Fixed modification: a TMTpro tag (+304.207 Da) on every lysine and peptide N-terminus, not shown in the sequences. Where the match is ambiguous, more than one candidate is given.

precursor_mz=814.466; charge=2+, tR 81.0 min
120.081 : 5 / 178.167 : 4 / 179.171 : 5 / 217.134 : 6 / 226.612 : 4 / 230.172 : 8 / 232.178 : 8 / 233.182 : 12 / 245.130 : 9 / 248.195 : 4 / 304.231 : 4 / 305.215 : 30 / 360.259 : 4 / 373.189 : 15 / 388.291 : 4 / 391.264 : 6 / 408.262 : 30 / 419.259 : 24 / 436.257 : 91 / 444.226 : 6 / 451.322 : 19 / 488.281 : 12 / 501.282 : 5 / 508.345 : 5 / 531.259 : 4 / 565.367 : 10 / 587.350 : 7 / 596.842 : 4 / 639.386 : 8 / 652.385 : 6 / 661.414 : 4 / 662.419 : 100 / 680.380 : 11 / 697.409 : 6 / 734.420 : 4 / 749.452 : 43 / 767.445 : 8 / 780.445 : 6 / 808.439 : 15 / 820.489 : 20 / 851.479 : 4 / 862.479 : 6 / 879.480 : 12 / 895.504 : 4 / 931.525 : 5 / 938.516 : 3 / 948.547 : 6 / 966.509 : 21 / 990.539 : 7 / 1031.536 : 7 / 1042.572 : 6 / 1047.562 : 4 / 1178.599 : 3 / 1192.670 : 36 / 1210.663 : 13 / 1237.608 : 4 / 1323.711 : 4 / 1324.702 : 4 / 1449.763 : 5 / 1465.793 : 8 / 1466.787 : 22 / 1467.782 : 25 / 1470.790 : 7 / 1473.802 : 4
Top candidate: MPFQASPGGK, 0.99
Modifications: only the fixed ones
Chemical formula: C61[13C]14H120N14[15N]4O19S
Explained intensity: 66%
Cleavages seen: 8 of 9
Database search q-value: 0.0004
Protein: Methyl-CpG-binding protein 2 (Mecp2, Q9Z2D6)
Residues the ladder does not order: P2-F3
Peak identities:
120.081: immonium F
217.134: internal-PF-CO
245.130: internal-PF
305.215: whole tag
373.189: internal-PFQ
408.262: a1
436.257: b1
444.226: internal-PFQA
451.322: y1
508.345: y2
531.259: internal-PFQAS
565.367: y3
596.842: y9 2+
652.385: a3
662.419: y4
680.380: b3
749.452: y5
780.445: a4
808.439: b4
820.489: y6
851.479: a5
879.480: b5
931.525: y7-NH3
938.516: a6
948.547: y7
966.509: b6
1192.670: y9

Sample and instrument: The sample under study is from Mus musculus. Conditions of this sample: run type: fraction series; material: cerebellum; fraction: 20. Peptides were generated by digestion with trypsin. Mass spectrometer: Orbitrap Exploris 480. Fragmentation method: HCD.